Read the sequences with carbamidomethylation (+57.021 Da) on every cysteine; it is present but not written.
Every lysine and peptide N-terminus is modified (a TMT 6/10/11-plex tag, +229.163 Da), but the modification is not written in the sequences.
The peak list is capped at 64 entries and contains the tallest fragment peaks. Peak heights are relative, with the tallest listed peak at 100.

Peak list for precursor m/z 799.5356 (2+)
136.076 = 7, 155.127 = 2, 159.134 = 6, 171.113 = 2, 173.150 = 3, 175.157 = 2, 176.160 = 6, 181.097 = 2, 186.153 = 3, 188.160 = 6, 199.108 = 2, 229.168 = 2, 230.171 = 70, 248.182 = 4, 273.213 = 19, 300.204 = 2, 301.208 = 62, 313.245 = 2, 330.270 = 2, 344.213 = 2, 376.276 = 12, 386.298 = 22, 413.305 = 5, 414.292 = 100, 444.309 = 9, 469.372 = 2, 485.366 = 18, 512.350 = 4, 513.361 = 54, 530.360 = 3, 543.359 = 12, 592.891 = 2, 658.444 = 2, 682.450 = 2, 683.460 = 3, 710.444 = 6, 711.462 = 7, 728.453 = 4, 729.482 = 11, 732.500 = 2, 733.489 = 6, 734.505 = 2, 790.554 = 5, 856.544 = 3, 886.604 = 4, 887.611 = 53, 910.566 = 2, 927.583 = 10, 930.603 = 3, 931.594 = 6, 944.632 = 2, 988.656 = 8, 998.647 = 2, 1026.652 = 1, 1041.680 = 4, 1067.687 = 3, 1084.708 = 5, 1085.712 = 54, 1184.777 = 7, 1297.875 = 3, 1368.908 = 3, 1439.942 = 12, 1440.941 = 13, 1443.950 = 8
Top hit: ALVPTPGKK [confident, 99%]
Molecular formula: C66[13C]12H135N14[15N]3O17; Mass error: +1.9 ppm; Explained intensity: 76%; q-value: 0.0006; Taxon: Mus musculus; Measured neutral mass: 1597.057 Da; Stretches of unproven order: G7-K8
Matched peaks:
171.113,int PT-CO
181.097,int PT-H2O
199.108,int PT
230.171,tag ion
273.213,a1
301.208,b1
376.276,y1
386.298,a2
414.292,b2
444.309,y4++
485.366,a3
513.361,b3
543.359,y6++
592.891,y7++
710.444,int PTPGK
711.462,b5
790.554,y3
887.611,y4
988.656,y5
1085.712,y6
1184.777,y7
1297.875,y8

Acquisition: The origin of the sample is Mus musculus. Conditions of this sample: strain: C3H/10T1/2; material: cell lysate; extract: 4xS1m aptamer RNA pulldown, RNase A eluate. The sample was digested using trypsin. Instrument and fragmentation method: LTQ Orbitrap Elite, HCD.